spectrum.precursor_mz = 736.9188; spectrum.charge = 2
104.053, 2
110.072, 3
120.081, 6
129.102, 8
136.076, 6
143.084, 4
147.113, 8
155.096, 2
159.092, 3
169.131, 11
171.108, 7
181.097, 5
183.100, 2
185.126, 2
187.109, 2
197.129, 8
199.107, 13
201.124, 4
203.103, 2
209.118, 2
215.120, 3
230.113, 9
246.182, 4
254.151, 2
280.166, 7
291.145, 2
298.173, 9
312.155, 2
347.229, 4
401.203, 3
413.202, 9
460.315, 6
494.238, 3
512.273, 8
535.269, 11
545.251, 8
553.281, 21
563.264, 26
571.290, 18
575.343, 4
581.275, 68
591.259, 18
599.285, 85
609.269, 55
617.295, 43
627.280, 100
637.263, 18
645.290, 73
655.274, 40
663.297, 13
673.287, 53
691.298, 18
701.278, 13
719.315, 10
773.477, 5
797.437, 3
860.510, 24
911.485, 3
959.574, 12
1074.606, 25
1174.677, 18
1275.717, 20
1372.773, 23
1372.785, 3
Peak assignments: 147.113 = y1 +K, 246.182 = y2 +V, 347.229 = y3 +T, 460.315 = y4 +L, 575.343 = y5 +D, 773.477 = y7 +VV, 860.510 = y8 +S, 959.574 = y9 +V, 1074.606 = y10 +D, 197.129 = b2 +VP, 298.173 = b3 +T, 129.102 = y1-H2O, 280.166 = b3-H2O, 169.131 = a2
Match: VPTTDVSVVDLTVK
ID confidence: highly likely, 90%
Modifications: none
Calculated mass: 1471.8134 Da
Bonds covered: 11 of 13
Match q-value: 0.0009

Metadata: The protease used was trypsin.